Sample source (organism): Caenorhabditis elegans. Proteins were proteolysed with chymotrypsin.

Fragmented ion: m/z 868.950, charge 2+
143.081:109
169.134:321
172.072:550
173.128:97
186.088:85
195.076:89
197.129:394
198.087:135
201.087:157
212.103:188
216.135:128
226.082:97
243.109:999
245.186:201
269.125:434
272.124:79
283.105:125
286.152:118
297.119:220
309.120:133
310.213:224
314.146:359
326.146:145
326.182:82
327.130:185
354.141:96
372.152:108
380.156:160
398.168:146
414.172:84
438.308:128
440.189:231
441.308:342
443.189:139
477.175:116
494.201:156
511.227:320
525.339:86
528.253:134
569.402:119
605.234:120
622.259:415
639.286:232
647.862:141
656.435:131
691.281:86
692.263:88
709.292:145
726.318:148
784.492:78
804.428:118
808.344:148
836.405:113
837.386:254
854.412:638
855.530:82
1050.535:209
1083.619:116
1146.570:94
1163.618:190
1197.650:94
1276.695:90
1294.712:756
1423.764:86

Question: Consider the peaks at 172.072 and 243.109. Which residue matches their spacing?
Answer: Peak-to-peak difference 71.037; matches alanine (A), residue mass 71.037.

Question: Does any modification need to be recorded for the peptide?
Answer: No, there is none to report.

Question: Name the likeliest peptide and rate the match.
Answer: GNAAEPNNNAQSKPVLL (prob. 99%)

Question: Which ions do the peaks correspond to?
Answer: 243.109: b3, 1294.712: y12, 172.072: b2, 314.146: b4, 441.308: y4, 511.227: PNNNA internal, 639.286: PNNNAQ internal, 440.189: PNNN internal, 310.213: PVL internal, 297.119: b4-17, 245.186: y2, 326.146: PNN internal, 647.862: y12^2+, 443.189: b5, 656.435: y6, 438.308: KPVL internal, 569.402: y5, 286.152: a4, 1083.619: y10, 226.082: b3-17, 1197.650: y11, 1276.695: y12-18, 1423.764: y13, 414.172: NNNA internal, 855.530: y8, 272.124: AAE internal, 784.492: y7

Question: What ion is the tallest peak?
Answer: The signal at m/z 243.109 is annotated b3: the first 3 residues (GNA), charge 1+.

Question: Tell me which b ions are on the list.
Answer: b2, b3, b4 and b5.

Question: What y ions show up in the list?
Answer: y2, y4, y5, y6, y7, y8, y10, y11, y12 and y13.

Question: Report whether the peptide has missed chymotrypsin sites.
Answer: The sequence shows 1: after L16.